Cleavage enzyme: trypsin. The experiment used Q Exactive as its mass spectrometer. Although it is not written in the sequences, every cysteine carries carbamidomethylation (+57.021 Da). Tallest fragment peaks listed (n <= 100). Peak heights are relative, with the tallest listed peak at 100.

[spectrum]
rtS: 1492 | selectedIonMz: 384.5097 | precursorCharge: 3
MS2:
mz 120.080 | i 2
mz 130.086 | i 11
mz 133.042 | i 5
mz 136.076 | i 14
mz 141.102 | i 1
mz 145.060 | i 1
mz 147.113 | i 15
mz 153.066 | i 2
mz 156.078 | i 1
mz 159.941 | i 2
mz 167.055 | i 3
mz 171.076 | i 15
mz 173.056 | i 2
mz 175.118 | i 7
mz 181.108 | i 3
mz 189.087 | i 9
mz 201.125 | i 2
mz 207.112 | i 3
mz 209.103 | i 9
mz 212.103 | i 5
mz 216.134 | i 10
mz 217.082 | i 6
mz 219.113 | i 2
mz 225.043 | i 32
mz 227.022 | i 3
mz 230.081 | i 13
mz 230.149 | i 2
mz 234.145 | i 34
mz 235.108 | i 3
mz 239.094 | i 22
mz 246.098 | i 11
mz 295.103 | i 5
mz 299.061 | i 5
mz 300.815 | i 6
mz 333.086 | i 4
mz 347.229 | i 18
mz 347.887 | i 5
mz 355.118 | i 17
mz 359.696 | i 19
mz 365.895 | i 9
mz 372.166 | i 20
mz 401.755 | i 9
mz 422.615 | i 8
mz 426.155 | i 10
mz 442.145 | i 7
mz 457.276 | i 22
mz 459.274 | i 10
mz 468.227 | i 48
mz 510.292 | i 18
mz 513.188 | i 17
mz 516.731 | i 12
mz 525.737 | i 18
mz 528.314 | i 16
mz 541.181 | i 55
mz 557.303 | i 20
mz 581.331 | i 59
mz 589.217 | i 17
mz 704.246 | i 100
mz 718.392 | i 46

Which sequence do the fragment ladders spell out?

With m/z 384.5097 and charge 3+, the precursor has a neutral mass of 1150.507 Da.

We read the y series from the C-terminus, starting from water plus a proton (19.018):
y1 147.113: +128.095 = K
y2 234.145: +87.032 = S
y3 347.229: +113.084 = L/I
y4 510.292: +163.063 = Y
y5 581.331: +71.039 = A
y6 718.392: +137.061 = H
Mass difference, last y ion to MH+: 433.12 = an unassigned stretch

So far the sequence reads [433.12 Da]HAYLSK, with masses in place of the unread parts. I and L are not distinguished.

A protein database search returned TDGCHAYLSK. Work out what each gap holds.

TDGC[+57.0215] accounts for the 433.12 gap (calc. 433.127).
Total: 1150.508 Da calculated, 1150.507 Da from the precursor.

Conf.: 99%
Assignments: 130.086 (y1-NH3+); 133.042 (C(cam) immonium); 136.076 (Y immonium); 147.113 (y1+); 189.087 (a2+); 216.134 (y2-H2O+); 217.082 (b2+); 234.145 (y2+); 333.086 (internal-DGC); 347.229 (y3+); 355.118 (internal-GCH); 359.696 (y6++); 372.166 (internal-HAY); 426.155 (internal-GCHA); 468.227 (y8++); 510.292 (y4+); 516.731 (y9-H2O++); 525.737 (y9++); 581.331 (y5+); 718.392 (y6+)